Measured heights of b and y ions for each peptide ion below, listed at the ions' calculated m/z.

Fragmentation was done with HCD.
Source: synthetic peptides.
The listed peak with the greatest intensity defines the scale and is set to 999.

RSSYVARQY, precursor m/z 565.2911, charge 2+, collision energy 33
182.081 171 y1
244.140 49 b2
310.140 146 y2
331.172 61 b3
332.674 37 b6^2
410.725 999 b7^2
466.241 231 y3
474.754 378 b8^2
494.236 244 b4
537.278 110 y4
593.304 755 b5
636.346 292 y5
664.341 573 b6
799.410 146 y6
820.442 97 b7
886.442 329 y7
973.474 621 y8

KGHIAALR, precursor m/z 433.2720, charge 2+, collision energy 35
175.119 759 y1
186.124 60 b2
288.203 140 y2
323.183 180 b3
340.714 819 y6^2
359.240 130 y3
369.224 250 y7^2
430.277 999 y4
436.267 110 b4
507.304 90 b5
543.361 869 y5
578.341 50 b6
680.420 210 y6
691.425 40 b7
737.442 579 y7

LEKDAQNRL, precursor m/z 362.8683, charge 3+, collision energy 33
132.102 20 y1
243.134 40 b2
243.632 10 b4^2
288.203 110 y2
400.201 90 b7^2
402.246 549 y3
422.735 200 y7^2
478.251 150 b8^2
486.256 40 b4
487.257 50 y8^2
530.305 350 y4
557.293 30 b5
601.342 649 y5
716.369 999 y6
844.464 20 y7